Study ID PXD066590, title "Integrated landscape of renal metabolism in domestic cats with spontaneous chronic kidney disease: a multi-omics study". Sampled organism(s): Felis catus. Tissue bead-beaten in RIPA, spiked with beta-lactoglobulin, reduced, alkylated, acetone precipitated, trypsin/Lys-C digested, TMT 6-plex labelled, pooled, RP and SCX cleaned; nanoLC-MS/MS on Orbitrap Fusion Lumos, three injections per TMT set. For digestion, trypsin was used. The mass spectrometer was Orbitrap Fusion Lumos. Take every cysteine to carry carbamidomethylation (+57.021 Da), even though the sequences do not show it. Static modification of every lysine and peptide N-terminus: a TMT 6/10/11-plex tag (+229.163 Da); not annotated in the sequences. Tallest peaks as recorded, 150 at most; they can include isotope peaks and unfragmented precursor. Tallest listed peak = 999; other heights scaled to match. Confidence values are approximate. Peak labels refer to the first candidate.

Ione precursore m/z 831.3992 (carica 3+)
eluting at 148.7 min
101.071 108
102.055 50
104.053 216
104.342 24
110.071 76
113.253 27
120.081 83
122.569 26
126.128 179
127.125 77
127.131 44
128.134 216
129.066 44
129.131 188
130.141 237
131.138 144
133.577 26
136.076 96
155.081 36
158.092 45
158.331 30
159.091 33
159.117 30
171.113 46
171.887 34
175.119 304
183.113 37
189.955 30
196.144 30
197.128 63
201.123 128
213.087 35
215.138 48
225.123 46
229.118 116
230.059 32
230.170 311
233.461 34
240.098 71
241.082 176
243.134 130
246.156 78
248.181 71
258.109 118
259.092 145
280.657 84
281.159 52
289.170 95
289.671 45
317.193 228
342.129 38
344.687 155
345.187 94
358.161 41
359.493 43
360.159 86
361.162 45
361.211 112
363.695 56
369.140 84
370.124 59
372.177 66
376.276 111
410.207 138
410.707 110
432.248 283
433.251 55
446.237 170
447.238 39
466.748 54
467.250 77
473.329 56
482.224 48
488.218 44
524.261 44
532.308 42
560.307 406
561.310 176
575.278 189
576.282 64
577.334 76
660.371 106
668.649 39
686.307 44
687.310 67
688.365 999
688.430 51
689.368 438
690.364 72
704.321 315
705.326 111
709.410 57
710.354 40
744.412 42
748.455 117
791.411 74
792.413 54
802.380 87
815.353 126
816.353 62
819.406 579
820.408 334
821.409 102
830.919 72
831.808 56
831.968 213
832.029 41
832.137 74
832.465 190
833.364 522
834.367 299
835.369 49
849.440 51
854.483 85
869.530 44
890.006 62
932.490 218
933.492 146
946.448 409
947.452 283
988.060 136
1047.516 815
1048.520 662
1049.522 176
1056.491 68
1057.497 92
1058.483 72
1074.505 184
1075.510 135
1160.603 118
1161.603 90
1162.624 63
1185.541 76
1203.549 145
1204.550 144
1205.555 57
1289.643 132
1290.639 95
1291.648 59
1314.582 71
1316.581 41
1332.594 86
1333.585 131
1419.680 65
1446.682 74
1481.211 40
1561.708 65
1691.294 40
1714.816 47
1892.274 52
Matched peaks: {"175.119": "y1", "246.156": "y2", "317.193": "y3", "446.237": "y4", "575.278": "y5", "704.321": "y6", "833.364": "y7", "946.448": "y8", "1074.505": "y9", "1203.549": "y10", "1332.594": "y11", "361.211": "b1", "432.248": "b2", "560.307": "b3", "688.365": "b4", "819.406": "b5", "932.490": "b6", "1047.516": "b7", "1160.603": "b8", "1289.643": "b9", "158.092": "y1-NH3", "686.307": "y6-H2O", "815.353": "y7-H2O", "1056.491": "y9-H2O", "1185.541": "y10-H2O", "1314.582": "y11-H2O", "802.380": "b5-NH3", "532.308": "a3", "660.371": "a4", "791.411": "a5", "201.123": "internal LD-CO", "215.138": "internal LE-CO", "225.123": "internal LE-H2O", "229.118": "internal LD", "240.098": "internal EQ-H2O", "241.082": "internal EE-H2O", "243.134": "internal LE", "258.109": "internal EQ", "259.092": "internal EE", "358.161": "internal DLE", "360.159": "internal MLD", "372.177": "internal LEE", "488.218": "internal QMLD", "101.071": "immonium Q", "102.055": "immonium E", "104.053": "immonium M", "230.170": "intact tag", "126.128": "reporter", "127.125": "reporter", "127.131": "reporter", "128.134": "reporter", "129.131": "reporter", "130.141": "reporter", "131.138": "reporter", "361.162": "internal MLD 13C", "433.251": "b2 13C", "447.238": "y4 13C", "561.310": "b3 13C", "576.282": "y5 13C", "689.368": "b4 13C", "705.326": "y6 13C", "792.413": "a5 13C", "816.353": "y7-H2O 13C", "820.408": "b5 13C", "821.409": "b5 13C2", "834.367": "y7 13C", "835.369": "y7 13C2", "933.492": "b6 13C", "947.452": "y8 13C", "1048.520": "b7 13C", "1049.522": "b7 13C2", "1075.510": "y9 13C", "1161.603": "b8 13C", "1204.550": "y10 13C", "1205.555": "y10 13C2", "1290.639": "b9 13C", "1291.648": "b9 13C2"}
Proposed sequence: MAQQMLDLEEQLEEEEAAR
Certainty: 0.99
Not ruled out: -
Calculated mass: 2491.1773 Da
Backbone bonds with an ion: 18 of 18
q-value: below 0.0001
From protein: Myosin heavy chain 11 (MYH11, A0ABI7XLU1)
Residues: 955-973
Species: Felis catus
Residues whose order the peaks leave open: none